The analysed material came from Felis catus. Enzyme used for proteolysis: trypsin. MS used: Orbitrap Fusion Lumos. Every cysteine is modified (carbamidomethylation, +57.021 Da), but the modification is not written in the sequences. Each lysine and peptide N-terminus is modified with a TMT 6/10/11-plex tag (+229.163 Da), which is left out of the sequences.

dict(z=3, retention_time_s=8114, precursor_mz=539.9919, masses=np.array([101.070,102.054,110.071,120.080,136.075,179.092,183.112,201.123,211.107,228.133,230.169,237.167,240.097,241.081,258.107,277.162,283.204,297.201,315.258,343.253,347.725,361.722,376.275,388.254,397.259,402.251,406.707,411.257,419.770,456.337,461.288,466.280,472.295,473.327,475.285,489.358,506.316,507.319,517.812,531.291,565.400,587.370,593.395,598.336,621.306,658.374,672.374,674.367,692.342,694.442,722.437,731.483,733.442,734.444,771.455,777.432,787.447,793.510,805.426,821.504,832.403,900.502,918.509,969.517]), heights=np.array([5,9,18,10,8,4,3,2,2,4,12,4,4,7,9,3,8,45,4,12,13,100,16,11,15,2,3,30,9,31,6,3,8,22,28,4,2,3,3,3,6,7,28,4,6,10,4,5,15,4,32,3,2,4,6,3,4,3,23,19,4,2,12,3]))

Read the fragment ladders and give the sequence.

At charge 3+, a precursor m/z of 539.9919 gives a neutral mass of 1616.954 Da.

The y series goes from the C-terminus, and its starting value is water plus a proton (19.018):
y1 376.275: +357.257 = K(+229.16)
y2 473.327: +97.052 = P
y3 587.370: +114.043 = N
Last y ion to whole peptide (MH+): 1030.59 = an unassigned stretch

b ladder, starting at 1.007 for a proton, read from the N-terminus:
b? 621.306: +620.299 = an unassigned stretch
b? 692.342: +71.036 = A
b? 805.426: +113.084 = L/I
b? 918.509: +113.083 = L/I

The complement of y 587.370 lies 113.09 from b 918.509: L/I

That gives [620.299 Da]ALLLNPK; these steps do not settle the rest. Mass does not tell L from I, so L stands for either.

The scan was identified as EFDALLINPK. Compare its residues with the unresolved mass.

620.299: [+229.1629]-EFD, 620.301 by calculation
The peptide's calculated mass is 1616.954 Da.

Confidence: 99%
Ions assigned: y1 (376.28), y2 (473.33), y2^2+ (237.17), y3 (587.37), b3 (621.31), b4 (692.34), b5 (805.43), b6 (918.51), b6-18 (900.50), a5 (777.43), imm. E (102.05), imm. F (120.08), cleaved tag (230.17)